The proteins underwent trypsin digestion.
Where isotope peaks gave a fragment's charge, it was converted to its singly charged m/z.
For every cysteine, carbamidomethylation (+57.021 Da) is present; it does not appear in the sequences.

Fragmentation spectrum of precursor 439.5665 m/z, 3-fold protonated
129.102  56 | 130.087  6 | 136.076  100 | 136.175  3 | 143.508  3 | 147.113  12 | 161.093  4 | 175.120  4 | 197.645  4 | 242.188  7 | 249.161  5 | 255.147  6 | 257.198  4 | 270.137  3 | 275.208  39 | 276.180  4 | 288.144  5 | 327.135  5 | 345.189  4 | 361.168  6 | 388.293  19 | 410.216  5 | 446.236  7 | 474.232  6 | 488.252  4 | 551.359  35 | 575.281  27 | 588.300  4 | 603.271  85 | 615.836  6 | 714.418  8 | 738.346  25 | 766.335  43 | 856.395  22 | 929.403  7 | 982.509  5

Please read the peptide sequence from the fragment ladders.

A neutral mass of 1315.678 Da follows from the precursor at m/z 439.5665 with charge 3+.

The y series goes from the C-terminus, and its starting value is water plus a proton (19.018):
y1 147.113: +128.095 = K
y2 275.208: +128.095 = K
y3 388.293: +113.085 = L/I
y4 551.359: +163.066 = Y
y5 714.418: +163.059 = Y
Subtract the last y ion from the whole peptide (MH+): 602.27 = an unread stretch

Series: b; read from: N-terminus; start: a proton (1.007):
b ion 345.189: +344.182 = an unread stretch
b ion 474.232: +129.043 = E
b ion 603.271: +129.039 = E
b ion 766.335: +163.064 = Y
b ion 929.403: +163.068 = Y
From the last b ion to the whole peptide (MH+ - H2O): 369.27 = an unread stretch

Sequence with mass gaps: <gap 344.182>EEYYLKK. Mass does not tell L from I, so L stands for either.

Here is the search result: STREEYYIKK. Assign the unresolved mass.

STR weighs 344.181, for the gap of 344.182.
Whole peptide: calculated 1315.677 Da, measured 1315.678.

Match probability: 0.99
Marked peaks: 136.076: Imm-Y, 603.271: b(5)+, 129.102: y(1)-H2O+, 766.335: b(6)+, 275.208: y(2)+, 551.359: y(4)+, 575.281: a(5)+, 738.346: a(6)+, 388.293: y(3)+, 147.113: y(1)+, 714.418: y(5)+, 242.188: internal-IK, 929.403: b(7)+, 446.236: a(4)+, 130.087: y(1)-NH3+, 474.232: b(4)+, 327.135: internal-YY, 345.189: b(3)+, 257.198: y(2)-H2O+, 161.093: a(2)+, 276.180: y(4)++